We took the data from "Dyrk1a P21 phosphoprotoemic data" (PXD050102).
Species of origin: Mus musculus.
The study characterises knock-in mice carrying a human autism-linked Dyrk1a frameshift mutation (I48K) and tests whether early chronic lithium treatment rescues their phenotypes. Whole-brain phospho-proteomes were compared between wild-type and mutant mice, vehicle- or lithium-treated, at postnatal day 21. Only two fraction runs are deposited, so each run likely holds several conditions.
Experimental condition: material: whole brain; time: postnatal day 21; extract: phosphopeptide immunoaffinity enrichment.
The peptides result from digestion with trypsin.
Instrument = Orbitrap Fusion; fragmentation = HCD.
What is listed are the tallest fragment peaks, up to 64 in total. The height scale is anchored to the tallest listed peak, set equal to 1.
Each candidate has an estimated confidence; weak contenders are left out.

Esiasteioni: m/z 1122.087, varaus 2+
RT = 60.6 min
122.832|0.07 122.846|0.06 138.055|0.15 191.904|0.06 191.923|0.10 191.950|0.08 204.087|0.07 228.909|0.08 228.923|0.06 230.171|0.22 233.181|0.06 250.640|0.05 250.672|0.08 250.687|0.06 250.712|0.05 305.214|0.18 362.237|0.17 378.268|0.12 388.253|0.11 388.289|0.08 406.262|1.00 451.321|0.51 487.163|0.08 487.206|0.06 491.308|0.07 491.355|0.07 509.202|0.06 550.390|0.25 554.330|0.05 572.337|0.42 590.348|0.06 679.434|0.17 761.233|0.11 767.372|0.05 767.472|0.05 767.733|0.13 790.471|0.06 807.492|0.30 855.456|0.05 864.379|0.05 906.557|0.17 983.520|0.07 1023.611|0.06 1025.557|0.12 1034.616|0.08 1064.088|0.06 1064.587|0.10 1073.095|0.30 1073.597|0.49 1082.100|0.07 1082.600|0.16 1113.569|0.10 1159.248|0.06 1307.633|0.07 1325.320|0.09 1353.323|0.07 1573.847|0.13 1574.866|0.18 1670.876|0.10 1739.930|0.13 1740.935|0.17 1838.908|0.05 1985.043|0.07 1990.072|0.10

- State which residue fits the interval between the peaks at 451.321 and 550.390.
  Gap: 99.069 | Match: valine (V) | Residue mass: 99.068

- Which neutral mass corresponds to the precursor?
  2242.159 Da, calculated as (m/z − 1.00728) × 2.

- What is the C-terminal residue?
  K = lysine.

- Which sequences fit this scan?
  {"(tmtpro)-TPS(ph)PGEQQQVQEVK(tmtpro)": 0.99}

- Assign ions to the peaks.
  - tag ion, 305.214
- a1, 378.268
- b1, 406.262
- y1, 451.321
- y2, 550.390
- b3-H3PO4, 572.337
- y3, 679.434
- b4, 767.372
- y4-NH3, 790.471
- y4, 807.492
- b6-H3PO4, 855.456
- y5, 906.557
- b7-H3PO4, 983.520
- y6, 1034.616
- precursor-H3PO4(2+), 1073.095
- precursor-H3PO4(2+) isotope, 1073.597
- precursor-NH3(2+), 1113.569
- y11, 1573.847
- y13-H3PO4, 1739.930
- y13-H3PO4 isotope, 1740.935

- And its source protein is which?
  Small membrane A-kinase anchor protein (Q9CPS8), residues 38 to 51.

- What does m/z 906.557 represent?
  That's y5 at m/z 906.557, in other words the last 5 residues (VQEVK), charge 1+.